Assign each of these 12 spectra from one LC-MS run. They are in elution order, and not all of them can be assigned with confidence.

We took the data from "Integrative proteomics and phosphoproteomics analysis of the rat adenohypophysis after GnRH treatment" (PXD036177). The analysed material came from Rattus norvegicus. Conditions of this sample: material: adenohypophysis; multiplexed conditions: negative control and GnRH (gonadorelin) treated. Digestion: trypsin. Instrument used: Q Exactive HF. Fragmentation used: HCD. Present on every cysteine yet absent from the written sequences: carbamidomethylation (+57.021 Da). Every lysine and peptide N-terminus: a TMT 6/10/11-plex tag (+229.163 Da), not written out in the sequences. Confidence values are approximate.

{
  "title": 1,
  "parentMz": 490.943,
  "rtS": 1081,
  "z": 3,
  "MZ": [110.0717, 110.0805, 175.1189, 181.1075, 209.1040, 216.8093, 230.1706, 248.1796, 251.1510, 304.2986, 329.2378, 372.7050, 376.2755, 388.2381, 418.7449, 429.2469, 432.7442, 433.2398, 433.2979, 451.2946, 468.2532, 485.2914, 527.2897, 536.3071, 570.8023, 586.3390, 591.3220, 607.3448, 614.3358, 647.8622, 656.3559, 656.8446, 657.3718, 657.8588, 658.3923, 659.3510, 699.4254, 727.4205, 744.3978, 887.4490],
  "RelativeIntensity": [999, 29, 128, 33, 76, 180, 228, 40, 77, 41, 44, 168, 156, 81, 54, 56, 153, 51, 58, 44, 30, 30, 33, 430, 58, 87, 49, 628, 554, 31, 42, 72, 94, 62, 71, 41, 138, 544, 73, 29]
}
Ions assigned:
110.0717,Imm-H
181.1075,int HA-CO
209.1040,int HA
230.1706,whole tag
251.1510,int LH
372.7050,y4++
376.2755,y1
388.2381,b2
429.2469,y5++
432.7442,b6++
485.2914,b3
536.3071,y2
570.8023,y8++
586.3390,a4
607.3448,y3
614.3358,b4
699.4254,a5
727.4205,b5
744.3978,y4
Peptide call: TGPELHACK
Posterior probability: 99%
Chemical formula: C58[13C]8H109N15[15N]2O18S | Backbone bonds with an ion: 8 of 8 | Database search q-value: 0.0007

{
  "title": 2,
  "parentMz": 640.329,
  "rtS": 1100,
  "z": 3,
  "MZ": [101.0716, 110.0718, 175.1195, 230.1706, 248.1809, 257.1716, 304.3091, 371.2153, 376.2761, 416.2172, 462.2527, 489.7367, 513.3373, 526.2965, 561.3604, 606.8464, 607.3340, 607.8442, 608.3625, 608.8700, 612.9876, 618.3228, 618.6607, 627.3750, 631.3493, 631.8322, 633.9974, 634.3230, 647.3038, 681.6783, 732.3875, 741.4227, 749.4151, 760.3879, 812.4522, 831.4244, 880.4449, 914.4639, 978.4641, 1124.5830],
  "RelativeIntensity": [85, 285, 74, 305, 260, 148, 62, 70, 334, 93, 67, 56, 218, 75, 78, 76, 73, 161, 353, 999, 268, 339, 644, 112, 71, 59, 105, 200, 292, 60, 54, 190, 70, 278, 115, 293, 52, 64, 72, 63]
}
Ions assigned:
101.0716,Imm-Q
110.0718,Imm-H
230.1706,whole tag
257.1716,y2++
371.2153,y4++
376.2761,y1
462.2527,y6-NH3++
513.3373,y2
618.6607,precursor-CH4SO+++
627.3750,y3
633.9974,precursor-H2O+++
634.3230,precursor-NH3+++
647.3038,b4
741.4227,y4
760.3879,b5
812.4522,y5
831.4244,b6
914.4639,b7-CH4SO
978.4641,b7
Peptide call: CAGEIAM[Oxidation]QANNHK via the M+1 peak
Posterior probability: 99%
Chemical formula: C73[13C]8H134N22[15N]2O25S2 | Backbone bonds with an ion: 9 of 12 | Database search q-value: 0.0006

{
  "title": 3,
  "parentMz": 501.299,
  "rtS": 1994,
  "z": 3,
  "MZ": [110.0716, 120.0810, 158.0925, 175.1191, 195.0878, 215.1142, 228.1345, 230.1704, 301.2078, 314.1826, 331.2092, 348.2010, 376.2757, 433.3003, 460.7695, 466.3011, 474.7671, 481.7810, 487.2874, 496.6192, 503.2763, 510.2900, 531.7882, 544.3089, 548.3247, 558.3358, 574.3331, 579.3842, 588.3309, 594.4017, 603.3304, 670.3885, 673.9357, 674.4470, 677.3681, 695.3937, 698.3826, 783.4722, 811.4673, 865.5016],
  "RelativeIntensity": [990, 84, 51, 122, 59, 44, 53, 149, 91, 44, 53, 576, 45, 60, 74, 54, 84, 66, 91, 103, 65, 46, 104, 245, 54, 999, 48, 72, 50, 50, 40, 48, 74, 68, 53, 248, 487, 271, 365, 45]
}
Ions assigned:
110.0716,Imm-H
120.0810,Imm-F
230.1704,whole tag
376.2757,y1
433.3003,y2
466.3011,b2
510.2900,y7-NH3++
548.3247,y3
579.3842,b3
677.3681,y4
Peptide call: HVLFVEDGK
Posterior probability: 80%

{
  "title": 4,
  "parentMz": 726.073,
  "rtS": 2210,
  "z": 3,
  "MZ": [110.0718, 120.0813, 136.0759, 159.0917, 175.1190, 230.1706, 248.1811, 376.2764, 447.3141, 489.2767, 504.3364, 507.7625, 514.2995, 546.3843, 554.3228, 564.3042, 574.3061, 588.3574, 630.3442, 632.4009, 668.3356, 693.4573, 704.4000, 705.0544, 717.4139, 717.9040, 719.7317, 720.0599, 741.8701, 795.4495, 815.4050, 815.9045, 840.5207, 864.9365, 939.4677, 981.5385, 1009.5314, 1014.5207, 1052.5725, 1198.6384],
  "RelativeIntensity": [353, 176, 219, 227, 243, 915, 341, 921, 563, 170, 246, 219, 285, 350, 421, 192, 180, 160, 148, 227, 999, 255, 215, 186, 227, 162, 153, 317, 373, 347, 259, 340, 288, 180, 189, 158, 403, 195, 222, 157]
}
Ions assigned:
120.0813,Imm-F
230.1706,whole tag
376.2764,y1
447.3141,y2
489.2767,b4++
546.3843,y3
588.3574,int KTE
668.3356,b7++
693.4573,y4
719.7317,precursor-H2O+++
720.0599,precursor-NH3+++
741.8701,b8++
815.4050,b9++
815.9045,b9++ isotope
840.5207,y5
864.9365,b10++
1052.5725,y7-NH3
1198.6384,y8
Peptide call: CKTEENDFFVAK via the M+1 peak
Posterior probability: 90%
Chemical formula: C89[13C]12H158N19[15N]3O28S | Backbone bonds with an ion: 6 of 11 | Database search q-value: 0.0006

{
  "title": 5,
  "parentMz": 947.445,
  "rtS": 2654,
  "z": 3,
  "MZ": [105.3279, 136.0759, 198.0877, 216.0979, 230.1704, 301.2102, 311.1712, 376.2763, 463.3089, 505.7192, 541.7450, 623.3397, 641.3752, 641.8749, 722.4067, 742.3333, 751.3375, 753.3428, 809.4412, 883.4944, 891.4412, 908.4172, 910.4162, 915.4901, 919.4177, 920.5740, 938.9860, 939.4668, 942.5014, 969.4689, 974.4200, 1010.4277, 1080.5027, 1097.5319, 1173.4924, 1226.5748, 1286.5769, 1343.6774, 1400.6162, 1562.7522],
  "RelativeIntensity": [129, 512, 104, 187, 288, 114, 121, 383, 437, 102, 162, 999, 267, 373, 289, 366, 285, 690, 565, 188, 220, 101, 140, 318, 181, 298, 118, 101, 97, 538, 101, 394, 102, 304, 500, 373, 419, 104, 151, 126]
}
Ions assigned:
136.0759,Imm-Y
198.0877,int NT-H2O
216.0979,int NT
230.1704,whole tag
301.2102,b1
376.2763,y1
463.3089,y2
623.3397,y3
722.4067,y4
753.3428,b4
809.4412,y5
969.4689,y6
1010.4277,b6
1080.5027,y7-NH3
1097.5319,y7
1173.4924,b7
1226.5748,y8
1286.5769,b8
1400.6162,b9
Peptide call: AYCEPCYINTLEQCSVCSK
Posterior probability: 99%
Chemical formula: C114[13C]8H192N28[15N]2O39S4 | Backbone bonds with an ion: 14 of 18 | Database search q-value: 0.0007

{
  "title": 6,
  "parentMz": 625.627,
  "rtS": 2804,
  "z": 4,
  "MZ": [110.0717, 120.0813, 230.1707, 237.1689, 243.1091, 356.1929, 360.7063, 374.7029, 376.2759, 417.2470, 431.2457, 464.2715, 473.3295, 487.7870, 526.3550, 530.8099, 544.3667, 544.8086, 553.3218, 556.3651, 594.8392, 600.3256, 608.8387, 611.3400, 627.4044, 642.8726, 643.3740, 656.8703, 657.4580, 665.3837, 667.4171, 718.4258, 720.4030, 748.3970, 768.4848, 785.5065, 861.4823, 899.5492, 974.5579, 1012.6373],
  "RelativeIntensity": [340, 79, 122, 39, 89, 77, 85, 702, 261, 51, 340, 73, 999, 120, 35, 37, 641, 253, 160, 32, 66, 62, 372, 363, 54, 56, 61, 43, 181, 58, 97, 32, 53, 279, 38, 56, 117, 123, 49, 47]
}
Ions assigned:
110.0717,Imm-H
120.0813,Imm-F
230.1707,whole tag
376.2759,y1
556.3651,b3
627.4044,b4
718.4258,y4
Peptide call: VINAFNDGLKHLDNLK via the M+1 peak
Posterior probability: 40%

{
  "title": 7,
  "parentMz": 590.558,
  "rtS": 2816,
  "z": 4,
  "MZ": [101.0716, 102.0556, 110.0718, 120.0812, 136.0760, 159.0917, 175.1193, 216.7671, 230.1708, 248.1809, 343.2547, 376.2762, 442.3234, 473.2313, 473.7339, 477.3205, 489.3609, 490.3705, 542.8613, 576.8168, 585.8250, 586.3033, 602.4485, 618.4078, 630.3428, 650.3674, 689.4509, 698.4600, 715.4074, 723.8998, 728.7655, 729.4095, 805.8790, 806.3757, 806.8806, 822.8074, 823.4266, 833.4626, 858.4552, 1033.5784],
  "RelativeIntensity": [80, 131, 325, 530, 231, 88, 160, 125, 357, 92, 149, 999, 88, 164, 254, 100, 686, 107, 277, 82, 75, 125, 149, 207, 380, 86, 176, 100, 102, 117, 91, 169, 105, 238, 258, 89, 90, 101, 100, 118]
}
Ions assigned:
101.0716,Imm-Q
102.0556,Imm-E
120.0812,Imm-F
230.1708,whole tag
376.2762,y1
489.3609,y2
586.3033,precursor-NH3++++
618.4078,y3
630.3428,b4
729.4095,b5
858.4552,b6
Peptide call: NATNVEQSFMTM[Oxidation]AAEIK
Posterior probability: 50%
Also possible: NATNVEQSFM[Oxidation]TMAAEIK - 40%
Localization is not certain.

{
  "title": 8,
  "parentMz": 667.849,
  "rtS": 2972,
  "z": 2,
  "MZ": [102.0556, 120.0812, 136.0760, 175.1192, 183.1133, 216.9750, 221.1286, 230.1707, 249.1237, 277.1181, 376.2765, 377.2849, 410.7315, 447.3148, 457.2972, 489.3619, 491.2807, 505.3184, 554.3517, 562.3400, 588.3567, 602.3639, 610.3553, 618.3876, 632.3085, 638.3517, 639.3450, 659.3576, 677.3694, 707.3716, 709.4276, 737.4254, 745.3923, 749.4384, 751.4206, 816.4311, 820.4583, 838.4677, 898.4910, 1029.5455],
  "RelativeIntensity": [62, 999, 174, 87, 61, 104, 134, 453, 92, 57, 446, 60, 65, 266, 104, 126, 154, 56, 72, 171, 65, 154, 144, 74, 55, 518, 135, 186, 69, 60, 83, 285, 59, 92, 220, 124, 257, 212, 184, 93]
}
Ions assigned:
120.0812,Imm-F
136.0760,Imm-Y
230.1707,whole tag
588.3567,b4
751.4206,b5
898.4910,b6
Peptide call: AISSYFVSTM
Posterior probability: 35%

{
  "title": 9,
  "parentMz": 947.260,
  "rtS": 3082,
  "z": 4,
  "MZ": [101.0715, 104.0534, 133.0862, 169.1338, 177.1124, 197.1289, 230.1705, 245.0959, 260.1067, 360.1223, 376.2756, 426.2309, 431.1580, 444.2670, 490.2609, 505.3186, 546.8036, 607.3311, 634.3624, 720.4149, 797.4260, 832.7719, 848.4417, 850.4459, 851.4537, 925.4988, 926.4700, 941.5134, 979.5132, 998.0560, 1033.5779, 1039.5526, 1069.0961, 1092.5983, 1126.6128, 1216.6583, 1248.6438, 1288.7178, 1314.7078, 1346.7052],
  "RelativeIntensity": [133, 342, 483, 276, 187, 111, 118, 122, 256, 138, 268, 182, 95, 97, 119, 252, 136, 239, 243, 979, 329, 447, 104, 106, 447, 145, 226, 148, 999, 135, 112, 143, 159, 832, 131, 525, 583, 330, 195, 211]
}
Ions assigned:
101.0715,Imm-Q
104.0534,Imm-M
169.1338,int PV-CO
197.1289,int PV
230.1705,whole tag
245.0959,int PM[Oxidation]
260.1067,int MQ
360.1223,int PM[Oxidation]D
376.2756,y1
431.1580,int PM[Oxidation]DA
444.2670,b2
505.3186,y2
607.3311,b3
634.3624,y3
720.4149,b4
797.4260,y4
832.7719,y17+++
851.4537,b5
926.4700,y5
941.5134,y11++
979.5132,b6
998.0560,y12++
1033.5779,y13++
1039.5526,y6
1069.0961,y14++
1092.5983,b7
1126.6128,y15++
1216.6583,y17-CH4SO++
1248.6438,y17++
1288.7178,b9
1314.7078,y19-CH4SO++
1346.7052,y19++
Peptide call: VDYIMQLPVPM[Oxidation]DAALNKEELLEYEEK via the M+2 peak
Posterior probability: 75%
Also possible: VDYIMQLPVP[Oxidation]MDAALNKEELLEYEEK via the M+2 peak - 20%
Localization is not certain.

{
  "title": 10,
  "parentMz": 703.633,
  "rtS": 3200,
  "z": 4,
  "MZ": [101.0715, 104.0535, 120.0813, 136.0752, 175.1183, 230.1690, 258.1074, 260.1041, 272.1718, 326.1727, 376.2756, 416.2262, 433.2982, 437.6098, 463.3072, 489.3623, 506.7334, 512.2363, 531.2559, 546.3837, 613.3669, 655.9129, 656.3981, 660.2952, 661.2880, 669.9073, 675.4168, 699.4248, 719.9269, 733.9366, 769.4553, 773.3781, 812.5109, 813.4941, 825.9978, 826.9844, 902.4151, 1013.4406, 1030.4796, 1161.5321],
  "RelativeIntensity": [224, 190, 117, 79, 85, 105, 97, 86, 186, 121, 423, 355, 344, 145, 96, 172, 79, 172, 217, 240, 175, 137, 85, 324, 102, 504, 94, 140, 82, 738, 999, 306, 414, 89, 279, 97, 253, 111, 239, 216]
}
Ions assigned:
101.0715,Imm-Q
104.0535,Imm-M
175.1183,y1
230.1690,whole tag
258.1074,int QE
272.1718,y2
416.2262,y4
506.7334,y9-H2O++
531.2559,y5
613.3669,b7++
660.2952,y6
669.9073,b8++
733.9366,b9++
769.4553,b10++
773.3781,y7
825.9978,b11++
902.4151,y8
1013.4406,y9-NH3
1030.4796,y9
1161.5321,y10
Peptide call: LKD[Dehydrated]LEEGIQALMQELEDGSPR
Posterior probability: 35%
Also possible: LKDLEE[Dehydrated]GIQALMQELEDGSPR - 25%; LKDLE[Dehydrated]EGIQALMQELEDGSPR - 25%
Localization is not certain.

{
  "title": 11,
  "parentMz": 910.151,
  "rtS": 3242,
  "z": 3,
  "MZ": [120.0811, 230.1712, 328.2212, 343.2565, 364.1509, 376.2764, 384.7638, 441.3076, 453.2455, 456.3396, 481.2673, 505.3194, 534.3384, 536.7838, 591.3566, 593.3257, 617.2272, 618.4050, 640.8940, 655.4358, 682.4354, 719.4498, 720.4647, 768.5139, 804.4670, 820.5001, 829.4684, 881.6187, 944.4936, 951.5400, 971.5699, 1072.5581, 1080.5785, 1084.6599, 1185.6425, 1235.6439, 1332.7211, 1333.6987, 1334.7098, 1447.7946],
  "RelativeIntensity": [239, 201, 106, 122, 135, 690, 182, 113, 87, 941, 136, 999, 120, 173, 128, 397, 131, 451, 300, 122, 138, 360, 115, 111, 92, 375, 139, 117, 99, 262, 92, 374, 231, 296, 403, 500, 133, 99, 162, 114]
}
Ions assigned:
120.0811,Imm-F
230.1712,whole tag
343.2565,b1
364.1509,int FTD
376.2764,y1
456.3396,b2
505.3194,y2
617.2272,int PEM[Oxidation]DQ
618.4050,y3
682.4354,b4
719.4498,y4
820.5001,y5
829.4684,b5
944.4936,b6
951.5400,y6
1072.5581,b7
1080.5785,y7
1185.6425,b8
1332.7211,b9
Peptide call: LIPEM[Oxidation]DQIFTDVEMTTLEK via the M+1 peak
Posterior probability: 99%
Chemical formula: C115[13C]8H201N23[15N]2O39S2 | Backbone bonds with an ion: 15 of 18 | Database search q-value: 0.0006

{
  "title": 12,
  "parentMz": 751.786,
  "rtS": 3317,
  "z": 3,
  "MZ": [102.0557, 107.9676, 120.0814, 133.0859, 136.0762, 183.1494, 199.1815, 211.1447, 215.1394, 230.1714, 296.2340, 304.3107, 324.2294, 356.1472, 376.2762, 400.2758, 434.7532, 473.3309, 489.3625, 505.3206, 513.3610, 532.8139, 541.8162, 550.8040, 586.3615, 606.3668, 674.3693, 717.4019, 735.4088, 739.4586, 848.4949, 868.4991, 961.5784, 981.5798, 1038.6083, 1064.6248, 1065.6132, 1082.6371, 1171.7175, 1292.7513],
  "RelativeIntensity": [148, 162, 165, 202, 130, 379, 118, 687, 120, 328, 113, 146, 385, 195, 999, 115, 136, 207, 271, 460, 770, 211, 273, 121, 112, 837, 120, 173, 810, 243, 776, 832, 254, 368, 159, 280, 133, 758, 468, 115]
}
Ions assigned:
102.0557,Imm-E
183.1494,int LP-CO
211.1447,int LP
215.1394,int LT
230.1714,whole tag
324.2294,int LLP
356.1472,int PEE
376.2762,y1
400.2758,b2
505.3206,y2
513.3610,b3
586.3615,y8++
606.3668,y3
717.4019,y4-H2O
735.4088,y4
739.4586,b5
848.4949,y5
868.4991,b6
961.5784,y6
981.5798,b7
1064.6248,b8-H2O
1082.6371,b8
1171.7175,y8
Peptide call: GLLPEELTPLILETQ[Deamidated]K
Posterior probability: 99%
Chemical formula: C98[13C]8H179N19[15N]2O31 | Backbone bonds with an ion: 12 of 15 | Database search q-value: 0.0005